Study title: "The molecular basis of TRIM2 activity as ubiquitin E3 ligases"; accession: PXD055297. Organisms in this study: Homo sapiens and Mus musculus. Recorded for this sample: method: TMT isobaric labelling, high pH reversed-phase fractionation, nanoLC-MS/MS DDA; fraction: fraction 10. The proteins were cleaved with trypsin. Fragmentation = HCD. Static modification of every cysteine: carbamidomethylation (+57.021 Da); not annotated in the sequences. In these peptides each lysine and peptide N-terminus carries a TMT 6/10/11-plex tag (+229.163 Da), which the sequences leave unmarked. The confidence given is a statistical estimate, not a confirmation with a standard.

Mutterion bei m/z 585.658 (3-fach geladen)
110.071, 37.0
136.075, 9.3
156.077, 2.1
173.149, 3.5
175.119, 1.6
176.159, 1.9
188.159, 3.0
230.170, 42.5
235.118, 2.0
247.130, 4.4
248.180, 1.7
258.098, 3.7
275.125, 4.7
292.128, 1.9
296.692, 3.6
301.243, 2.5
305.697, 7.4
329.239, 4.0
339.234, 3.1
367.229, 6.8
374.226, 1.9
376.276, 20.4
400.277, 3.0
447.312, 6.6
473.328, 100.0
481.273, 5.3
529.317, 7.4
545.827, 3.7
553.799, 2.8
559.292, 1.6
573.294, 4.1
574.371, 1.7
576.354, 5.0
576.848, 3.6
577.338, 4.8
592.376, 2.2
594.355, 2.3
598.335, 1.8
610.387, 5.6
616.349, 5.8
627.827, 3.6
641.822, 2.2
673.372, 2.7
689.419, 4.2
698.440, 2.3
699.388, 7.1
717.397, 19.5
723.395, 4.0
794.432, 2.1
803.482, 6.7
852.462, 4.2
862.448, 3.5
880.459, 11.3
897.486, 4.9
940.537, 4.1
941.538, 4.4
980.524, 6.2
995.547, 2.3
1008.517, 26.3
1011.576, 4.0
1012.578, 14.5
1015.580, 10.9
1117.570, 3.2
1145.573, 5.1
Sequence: VAESTYQHHPK (confidence 99%)
Elemental formula: C73[13C]8H125N19[15N]2O22
Calculated monoisotopic mass: 1753.9517 Da
Share of listed intensity explained: 71%
Backbone bonds with an ion: 10 of 10
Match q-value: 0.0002
Neutral mass: 1753.952 Da
Interpreted peaks: [(473.328, "y2"), (230.170, "tag ion"), (110.071, "imm(H)"), (1008.517, "b7"), (376.276, "y1"), (717.397, "b5"), (880.459, "b6"), (136.075, "imm(Y)"), (305.697, "y3 2+"), (529.317, "b3"), (699.388, "b5-H2O"), (980.524, "a7"), (616.349, "b4"), (610.387, "y3"), (1145.573, "b8"), (275.125, "internal-HH"), (247.130, "internal-HH-CO"), (852.462, "a6"), (573.294, "b8 2+"), (329.239, "b1"), (862.448, "b6-H2O"), (400.277, "b2"), (301.243, "a1"), (592.376, "y3-H2O"), (641.822, "b9 2+"), (235.118, "internal-HP"), (374.226, "y4 2+"), (292.128, "internal-YQ"), (598.335, "b4-H2O")]